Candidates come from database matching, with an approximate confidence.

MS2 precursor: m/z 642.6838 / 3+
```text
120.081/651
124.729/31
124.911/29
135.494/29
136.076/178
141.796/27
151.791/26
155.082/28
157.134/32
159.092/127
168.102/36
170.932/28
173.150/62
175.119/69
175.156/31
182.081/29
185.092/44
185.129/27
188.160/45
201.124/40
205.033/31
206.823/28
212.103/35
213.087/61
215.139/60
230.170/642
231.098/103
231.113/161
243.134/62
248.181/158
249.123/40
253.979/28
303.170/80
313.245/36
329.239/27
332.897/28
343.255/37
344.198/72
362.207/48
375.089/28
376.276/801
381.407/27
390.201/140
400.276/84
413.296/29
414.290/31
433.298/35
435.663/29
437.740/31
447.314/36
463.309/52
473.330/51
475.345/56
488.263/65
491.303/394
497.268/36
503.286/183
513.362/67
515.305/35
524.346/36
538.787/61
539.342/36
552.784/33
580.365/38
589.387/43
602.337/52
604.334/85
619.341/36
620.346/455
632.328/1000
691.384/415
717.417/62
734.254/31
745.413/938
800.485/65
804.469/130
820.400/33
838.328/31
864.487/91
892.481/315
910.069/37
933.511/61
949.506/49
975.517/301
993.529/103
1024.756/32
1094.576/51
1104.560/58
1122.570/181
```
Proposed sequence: [TMT6plex]-C[Carbamidomethyl]LELFTELAEDK[TMT6plex]
Confidence in the match: 99%
Mods: a TMT 6/10/11-plex tag on the N-terminus, carbamidomethylation on C1 and a TMT 6/10/11-plex tag on K12 | Elemental formula: C80[13C]8H142N16[15N]2O27S | Error: +3.8 ppm | Source protein: Heat shock protein HSP 90-alpha (Hsp90aa1, P07901) | Protein positions: 421-432 | Taxon: Mus musculus | Measured neutral mass: 1925.030 Da
Interpreted peaks: 632.328 [b3], 745.413 [b4], 376.276 [y1], 120.081 [imm. F], 230.170 [intact tag], 620.346 [y3], 691.384 [y4], 491.303 [y2], 892.481 [b5], 975.517 [b6-H2O], 503.286 [b2], 1122.570 [b7], 231.113 [internal FT-H2O], 390.201 [b1], 804.469 [y5], 231.098 [internal TE], 993.529 [b6], 864.487 [a5], 604.334 [a3], 243.134 [internal LE], 717.417 [a4], 213.087 [internal TE-H2O], 933.511 [y6], 215.139 [internal LE-CO], 1104.560 [b7-H2O], 602.337 [y3-H2O], 1094.576 [a7], 362.207 [a1], 249.123 [internal FT], 157.134 [internal LA-CO], 185.129 [internal LA]

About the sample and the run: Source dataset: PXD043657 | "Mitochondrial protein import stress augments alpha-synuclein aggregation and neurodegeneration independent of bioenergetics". Sample: Mus musculus. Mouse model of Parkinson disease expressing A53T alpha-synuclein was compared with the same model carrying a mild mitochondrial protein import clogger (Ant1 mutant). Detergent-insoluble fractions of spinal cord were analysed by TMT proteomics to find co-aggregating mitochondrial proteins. Sample conditions: material: spinal cord, Triton X-100 insoluble fraction; extract: 0.5% Triton X-100 insoluble fraction. Proteolysis was carried out with trypsin. These spectra were measured on Orbitrap Fusion Lumos.